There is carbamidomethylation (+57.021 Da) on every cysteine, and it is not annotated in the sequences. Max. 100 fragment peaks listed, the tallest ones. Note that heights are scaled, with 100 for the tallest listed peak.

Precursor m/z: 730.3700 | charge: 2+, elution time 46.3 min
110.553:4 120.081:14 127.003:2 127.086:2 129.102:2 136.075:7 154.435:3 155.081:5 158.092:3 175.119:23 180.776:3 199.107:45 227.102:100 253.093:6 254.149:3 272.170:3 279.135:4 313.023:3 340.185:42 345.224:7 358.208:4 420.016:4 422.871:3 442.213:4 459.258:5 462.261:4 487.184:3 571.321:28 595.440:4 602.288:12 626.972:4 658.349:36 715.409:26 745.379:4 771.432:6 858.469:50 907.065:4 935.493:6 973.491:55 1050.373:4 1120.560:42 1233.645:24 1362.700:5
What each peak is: 175.119 y1 +R; 345.224 y3 +AV; 571.321 y5 +PE; 658.349 y6 +S; 771.432 y7 +L; 858.469 y8 +S; 973.491 y9 +D; 1120.560 y10 +F; 1233.645 y11 +L; 1362.700 y12 +E; 227.102 b2 +PE; 340.185 b3 +L; 602.288 b5 +FD; 158.092 y1-NH3; 199.107 a2; 120.081 imm(F)
Candidate: PELFDSLSPEAVR (confidence 0.90)
Calculated mass: 1458.7355 Da | Bonds covered: 10 of 12 | Protein match: Retinaldehyde-binding protein 1 (RLBP1, P12271) | Protein positions: 125-137 | Organism: Homo sapiens | Neutral mass: 1458.725 Da

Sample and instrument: The sample was sourced from Homo sapiens. Fragmentation = HCD.